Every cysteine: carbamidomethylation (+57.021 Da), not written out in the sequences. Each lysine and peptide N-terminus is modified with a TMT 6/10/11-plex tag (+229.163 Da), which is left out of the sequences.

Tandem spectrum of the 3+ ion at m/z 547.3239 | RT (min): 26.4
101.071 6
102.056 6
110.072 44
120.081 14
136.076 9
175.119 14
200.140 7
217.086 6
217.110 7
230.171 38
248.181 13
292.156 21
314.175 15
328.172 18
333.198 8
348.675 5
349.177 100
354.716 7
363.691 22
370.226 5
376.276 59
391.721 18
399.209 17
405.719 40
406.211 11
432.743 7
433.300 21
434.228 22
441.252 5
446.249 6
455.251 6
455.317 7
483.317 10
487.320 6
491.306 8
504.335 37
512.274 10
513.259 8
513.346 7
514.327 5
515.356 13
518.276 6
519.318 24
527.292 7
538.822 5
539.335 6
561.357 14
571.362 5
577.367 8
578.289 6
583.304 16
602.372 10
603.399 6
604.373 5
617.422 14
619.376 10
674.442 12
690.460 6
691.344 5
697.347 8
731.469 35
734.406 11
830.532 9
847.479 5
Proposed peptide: SEHNLVNIQK
Confidence: almost certain, 99%
Calculated monoisotopic mass: 1638.9459 Da
Matched intensity: 49%
Backbone bonds with an ion: 8 of 9
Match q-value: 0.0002
Precursor neutral mass: 1638.950 Da
Order taken from the database: S1-E2
Peak assignments: 376.276 (y1); 504.335 (y2); 617.422 (y3); 731.469 (y4); 830.532 (y5); 446.249 (b2); 583.304 (b3); 292.156 (b3 2+); 697.347 (b4); 349.177 (b4 2+); 405.719 (b5 2+); 455.251 (b6 2+); 512.274 (b7 2+); 101.071 (immonium Q); 102.056 (immonium E); 110.072 (immonium H); 230.171 (cleaved tag)

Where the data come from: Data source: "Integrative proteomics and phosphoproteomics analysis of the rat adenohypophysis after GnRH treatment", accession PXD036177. organism=Rattus norvegicus. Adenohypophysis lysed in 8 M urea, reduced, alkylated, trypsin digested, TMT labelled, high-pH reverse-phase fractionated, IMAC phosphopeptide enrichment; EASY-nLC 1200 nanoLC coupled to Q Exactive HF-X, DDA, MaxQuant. Sample details: material: adenohypophysis; multiplexed conditions: negative control and GnRH (gonadorelin) treated. Digestion enzyme: trypsin. Ion dissociation was performed by HCD.